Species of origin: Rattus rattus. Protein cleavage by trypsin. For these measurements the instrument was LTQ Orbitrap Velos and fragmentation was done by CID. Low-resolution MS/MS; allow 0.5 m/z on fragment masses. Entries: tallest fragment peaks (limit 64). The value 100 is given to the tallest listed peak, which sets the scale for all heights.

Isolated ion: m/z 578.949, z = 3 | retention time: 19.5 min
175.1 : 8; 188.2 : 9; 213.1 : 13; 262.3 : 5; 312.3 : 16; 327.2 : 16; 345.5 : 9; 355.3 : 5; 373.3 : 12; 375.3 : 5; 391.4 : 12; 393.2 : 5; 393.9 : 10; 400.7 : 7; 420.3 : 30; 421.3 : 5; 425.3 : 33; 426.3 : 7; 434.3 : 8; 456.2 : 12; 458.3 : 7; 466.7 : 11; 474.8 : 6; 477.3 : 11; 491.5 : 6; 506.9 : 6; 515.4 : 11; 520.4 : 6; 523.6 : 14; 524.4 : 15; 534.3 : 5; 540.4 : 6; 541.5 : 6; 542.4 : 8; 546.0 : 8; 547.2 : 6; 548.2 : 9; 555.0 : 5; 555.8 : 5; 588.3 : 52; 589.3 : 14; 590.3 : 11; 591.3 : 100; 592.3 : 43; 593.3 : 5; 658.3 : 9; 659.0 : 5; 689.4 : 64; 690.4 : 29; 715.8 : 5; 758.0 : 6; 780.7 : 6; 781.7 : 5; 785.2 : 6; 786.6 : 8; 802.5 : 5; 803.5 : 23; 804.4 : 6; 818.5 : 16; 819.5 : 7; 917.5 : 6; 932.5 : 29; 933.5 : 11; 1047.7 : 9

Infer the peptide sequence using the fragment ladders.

The neutral mass of the precursor (m/z 578.949, 3+) is 1733.825 Da.

Stepping through the y ions from the C-terminus, beginning from water plus a proton (19.018):
y1 175.1: +156.1 = R
y2 312.3: +137.2 = H
y3 425.3: +113.0 = L/I
y4 588.3: +163.0 = Y
y5 689.4: +101.1 = T
y6 818.5: +129.1 = E
y7 932.5: +114.0 = N
What remains between the final y ion and the whole peptide (MH+)? 802.3 = a gap (residues unknown)

b series, N-terminal residue first, counted from a proton (1.007):
b1 420.3: +419.3 = D with the terminal +304.21
b2 477.3: +57.0 = G
b3 591.3: +114.0 = N
b5 803.5: +212.2 = a gap consistent with D + P, or L/I + V
b6 917.5: +114.0 = N

From these steps alone: (+304.21)-DGN{212.2}NETYLHR. Each L may be isoleucine.

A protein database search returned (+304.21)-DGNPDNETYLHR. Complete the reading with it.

212.2: PD, 212.080 by calculation
Whole peptide: calculated 1733.828 Da, measured 1733.825.

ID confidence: secure
Fragment annotation:
| m/z | ion |
|---|---|
| 175.1 | y_1 |
| 213.1 | y_3 2+ |
| 312.3 | y_2 |
| 345.5 | y_5 2+ |
| 420.3 | b_1 |
| 421.3 | b_1 isotope |
| 425.3 | y_3 |
| 426.3 | y_3 isotope |
| 466.7 | y_7 2+ |
| 477.3 | b_2 |
| 524.4 | y_8 2+ |
| 588.3 | y_4 |
| 589.3 | y_4 isotope |
| 591.3 | b_3 |
| 592.3 | b_3 isotope |
| 658.3 | y_11 2+ |
| 689.4 | y_5 |
| 690.4 | y_5 isotope |
| 803.5 | b_5 |
| 804.4 | b_5 isotope |
| 818.5 | y_6 |
| 819.5 | y_6 isotope |
| 917.5 | b_6 |
| 932.5 | y_7 |
| 933.5 | y_7 isotope |